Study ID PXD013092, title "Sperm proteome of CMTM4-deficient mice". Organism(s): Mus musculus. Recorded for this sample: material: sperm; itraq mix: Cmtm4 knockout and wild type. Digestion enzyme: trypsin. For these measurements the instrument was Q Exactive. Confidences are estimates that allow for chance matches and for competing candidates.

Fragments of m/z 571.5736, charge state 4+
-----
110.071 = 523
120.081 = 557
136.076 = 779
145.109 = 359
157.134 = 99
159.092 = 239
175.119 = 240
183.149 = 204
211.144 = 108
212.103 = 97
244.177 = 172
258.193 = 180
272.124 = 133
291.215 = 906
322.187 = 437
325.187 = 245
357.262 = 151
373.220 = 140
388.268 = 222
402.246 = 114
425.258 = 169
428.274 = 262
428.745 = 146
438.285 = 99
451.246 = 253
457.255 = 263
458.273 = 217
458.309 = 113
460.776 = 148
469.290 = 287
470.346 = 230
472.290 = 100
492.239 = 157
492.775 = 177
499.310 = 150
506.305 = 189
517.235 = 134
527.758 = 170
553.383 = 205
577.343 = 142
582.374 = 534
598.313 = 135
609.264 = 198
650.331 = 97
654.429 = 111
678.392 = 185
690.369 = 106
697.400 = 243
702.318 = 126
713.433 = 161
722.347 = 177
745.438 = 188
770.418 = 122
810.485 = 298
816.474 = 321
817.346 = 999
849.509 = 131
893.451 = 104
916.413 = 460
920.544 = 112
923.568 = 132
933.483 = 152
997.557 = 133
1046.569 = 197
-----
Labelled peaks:
y1 291.215
imm(Y) 136.076
b4 582.374
imm(H) 110.071
int(LAH) 322.187
whole tag 145.109
b6 816.474
b3 469.290
y7++ 457.255
y2 428.274
int(PNI) 325.187
b5 745.438
b1 258.193
y8++ 492.775
y7-CH4SO++ 425.258
y3 499.310
y8-CH4SO++ 460.776
y6++ 428.745
int(GDV) 272.124
y7-CH4SO 849.509
y8-CH4SO 920.544
Assignment: (itraq4)-IPNIYAIGDVVAGPM(ox)LAHK(itraq4), almost certain, 99%
Mods: an iTRAQ 4-plex tag on the N-terminus, oxidation on M15 and an iTRAQ 4-plex tag on K19
Molecular formula: C99[13C]6H171N25[15N]2O27S
Explained intensity: 43%
Backbone bonds with an ion: 11 of 18
Protein match: Dihydrolipoyl dehydrogenase, mitochondrial (Dld, O08749)
Protein positions: 347-365
Species: Mus musculus